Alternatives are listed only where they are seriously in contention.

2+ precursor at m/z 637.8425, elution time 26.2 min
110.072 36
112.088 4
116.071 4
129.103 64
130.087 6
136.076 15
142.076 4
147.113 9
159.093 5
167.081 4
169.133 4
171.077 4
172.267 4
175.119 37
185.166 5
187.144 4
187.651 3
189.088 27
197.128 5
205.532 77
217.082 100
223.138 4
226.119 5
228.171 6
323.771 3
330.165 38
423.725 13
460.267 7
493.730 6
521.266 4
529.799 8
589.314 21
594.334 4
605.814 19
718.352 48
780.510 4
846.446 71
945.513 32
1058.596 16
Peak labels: b2+ (217.082), y6+ (846.446), y5+ (718.352), b3+ (330.165), y1+ (175.119), y7+ (945.513), a2+ (189.088), y4+ (589.314), y8+ (1058.596), y6++ (423.725), y8++ (529.799), y3+ (460.267), int. VK (228.171), Imm-W (159.093), y9++ (594.334), Imm-R-NH3 (112.088)
Assignment: SELVKEEWVR
Confidence: almost certain, 99%
PTMs: none
Bonds covered: 8 of 9
From protein: TIGR01210 family radical SAM protein (PFDSM3638_10245, A0A5C0XUQ4)
Position in protein: 114-123
Measured neutral mass: 1273.670 Da
Order not fixed by the main ion series: W8-V9

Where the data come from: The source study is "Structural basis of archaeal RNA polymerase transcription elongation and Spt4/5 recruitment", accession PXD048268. The sample is from Pyrococcus furiosus. Recorded for this sample: material: His-tag affinity eluate from cell lysate; genotype: His-tagged rpoD (RNA polymerase subunit D); treatment: pulldown bait: His-tagged RNA polymerase; time: 12 hours growth; medium: half-strength SME with yeast extract, peptone, pyruvate; setting: 95 °C, anaerobic. Protein digestion was performed with trypsin. Spectra were acquired on Q Exactive HF.